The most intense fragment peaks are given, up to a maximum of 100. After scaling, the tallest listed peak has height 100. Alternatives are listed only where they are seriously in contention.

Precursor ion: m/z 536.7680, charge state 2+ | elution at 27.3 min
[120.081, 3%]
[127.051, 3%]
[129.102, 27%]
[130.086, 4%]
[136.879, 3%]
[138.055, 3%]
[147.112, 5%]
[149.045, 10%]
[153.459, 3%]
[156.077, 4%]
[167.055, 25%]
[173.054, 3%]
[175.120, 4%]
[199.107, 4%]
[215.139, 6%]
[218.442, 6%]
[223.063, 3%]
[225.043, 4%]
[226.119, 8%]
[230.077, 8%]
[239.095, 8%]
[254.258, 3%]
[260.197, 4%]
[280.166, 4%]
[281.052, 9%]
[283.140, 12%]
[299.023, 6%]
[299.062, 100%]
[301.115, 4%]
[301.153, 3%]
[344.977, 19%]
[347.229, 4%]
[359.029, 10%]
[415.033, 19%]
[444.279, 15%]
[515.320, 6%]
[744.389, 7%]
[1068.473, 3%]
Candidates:
* GDGVNDAPSLK (prob. 99%)
Monoisotopic mass: 1071.5197 Da; Precursor mass error: +1.7 ppm; Share of listed intensity explained: 23%; Cleavages seen: 8 of 10; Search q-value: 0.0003; Neutral mass: 1071.521 Da; Order not shown by the fragments: G1-D2, N5-D6
Explained peaks:
  147.112 y1 +K
  260.197 y2 +L
  347.229 y3 +S
  444.279 y4 +P
  515.320 y5 +A
  744.389 y7 +ND
  173.054 b2 +GD
  230.077 b3 +G
  129.102 y1-H2O
  130.086 y1-NH3

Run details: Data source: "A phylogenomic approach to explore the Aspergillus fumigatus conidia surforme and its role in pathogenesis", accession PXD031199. The sample: material: conidial surface peptides (trypsin shaving); medium: potato dextrose agar. Digest: trypsin. Analysis was carried out on Q Exactive HF.